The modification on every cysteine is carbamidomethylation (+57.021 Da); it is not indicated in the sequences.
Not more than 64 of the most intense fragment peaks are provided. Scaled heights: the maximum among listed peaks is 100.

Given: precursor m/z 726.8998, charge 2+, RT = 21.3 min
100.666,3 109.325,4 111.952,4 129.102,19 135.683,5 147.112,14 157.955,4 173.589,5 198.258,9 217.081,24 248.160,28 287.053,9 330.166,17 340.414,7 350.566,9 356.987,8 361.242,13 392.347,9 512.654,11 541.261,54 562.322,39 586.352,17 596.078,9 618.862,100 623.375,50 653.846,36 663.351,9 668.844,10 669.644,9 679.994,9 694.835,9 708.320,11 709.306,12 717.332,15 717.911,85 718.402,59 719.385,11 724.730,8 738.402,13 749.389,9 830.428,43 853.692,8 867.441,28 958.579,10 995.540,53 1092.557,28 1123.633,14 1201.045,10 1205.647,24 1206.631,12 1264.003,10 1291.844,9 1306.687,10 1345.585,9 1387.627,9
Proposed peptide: SEIKKEDYVLTK
Conf.: very strong
Mods: none
Mass error: -1.5 ppm
Explained intensity: 54%
Backbone bonds with an ion: 9 of 11
Order not fixed by the main ion series: S1-E2, Y8-V9
Fragment ions: y1 147.112; y2 248.160; y3 361.242; y5 623.375; y6 738.402; y7 867.441; y8 995.540; y9 1123.633; y9(2+) 562.322; y10(2+) 618.862; b2 217.081; b3 330.166; b5 586.352; b7 830.428; b9 1092.557; b10 1205.647; b11 1306.687; b11(2+) 653.846; y1-H2O 129.102

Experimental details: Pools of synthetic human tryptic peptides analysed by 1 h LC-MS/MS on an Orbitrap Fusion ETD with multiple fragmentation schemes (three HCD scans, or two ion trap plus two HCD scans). Sample conditions: run type: standard. Precursors were fragmented using HCD. Sample: chemically synthesised peptides.